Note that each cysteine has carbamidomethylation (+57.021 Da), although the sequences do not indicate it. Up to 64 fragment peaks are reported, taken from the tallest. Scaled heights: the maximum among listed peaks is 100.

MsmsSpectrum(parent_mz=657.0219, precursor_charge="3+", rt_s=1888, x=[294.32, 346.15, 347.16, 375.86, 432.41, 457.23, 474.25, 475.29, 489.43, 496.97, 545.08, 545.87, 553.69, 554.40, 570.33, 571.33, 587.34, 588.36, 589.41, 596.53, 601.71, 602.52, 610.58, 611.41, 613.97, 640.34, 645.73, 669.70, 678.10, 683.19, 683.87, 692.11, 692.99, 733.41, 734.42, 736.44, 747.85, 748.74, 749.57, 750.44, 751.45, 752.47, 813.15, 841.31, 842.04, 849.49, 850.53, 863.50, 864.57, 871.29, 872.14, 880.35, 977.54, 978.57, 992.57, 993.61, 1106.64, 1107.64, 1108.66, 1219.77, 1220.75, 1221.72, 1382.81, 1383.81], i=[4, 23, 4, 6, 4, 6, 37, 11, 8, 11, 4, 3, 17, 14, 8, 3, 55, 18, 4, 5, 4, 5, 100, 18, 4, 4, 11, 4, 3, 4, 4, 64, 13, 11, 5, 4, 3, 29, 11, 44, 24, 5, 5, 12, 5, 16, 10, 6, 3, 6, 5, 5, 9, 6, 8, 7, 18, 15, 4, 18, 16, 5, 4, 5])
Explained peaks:
294.32 y5++
346.15 y3
375.86 y6++
432.41 y7++
457.23 y4-NH3
474.25 y4
475.29 y4 13C
489.43 y8++
496.97 b9++
553.69 b10++
570.33 y5-NH3
571.33 y5-NH3 13C
587.34 y5
588.36 y5 13C
610.58 b11++
692.11 b12++
733.41 y6-NH3
734.42 y6-NH3 13C
736.44 b7
748.74 b13++
750.44 y6
751.45 y6 13C
841.31 b15++
849.49 b8
850.53 b8 13C
863.50 y7
864.57 y7 13C
977.54 y8
978.57 y8 13C
992.57 b9
1106.64 b10
1107.64 b10 13C
1219.77 b11
1220.75 b11 13C
1382.81 b12
Possible peptides:
1) IPPVNTNLE(me)NLYLQGNR | 0.90
Formula: C87H141N25O27 | Theoretical neutral mass: 1968.0429 Da | Precursor error: +0.5 ppm | Backbone bonds with an ion: 9 of 16 | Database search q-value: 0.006 | Precursor neutral mass: 1968.044 Da | Residues the ladder does not order: I1-N7, N16-R17

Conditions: The sample was taken from Homo sapiens. About 200 mg nucleus pulposus tissue extracted with RIPA and 2% SDS buffers, organic-solvent cleanup, 10% SDS-PAGE pre-fractionation, in-gel tryptic digestion, label-free ESI-LC-MS/MS on an LTQ Orbitrap Velos. Sample details: material: nucleus pulposus tissue; extract: total protein (RIPA and 2% SDS), SDS-PAGE pre-fractionated. Enzyme used for proteolysis: trypsin. Acquisition: CID on LTQ Orbitrap Velos. The fragment scans are low resolution (about ±0.5 m/z).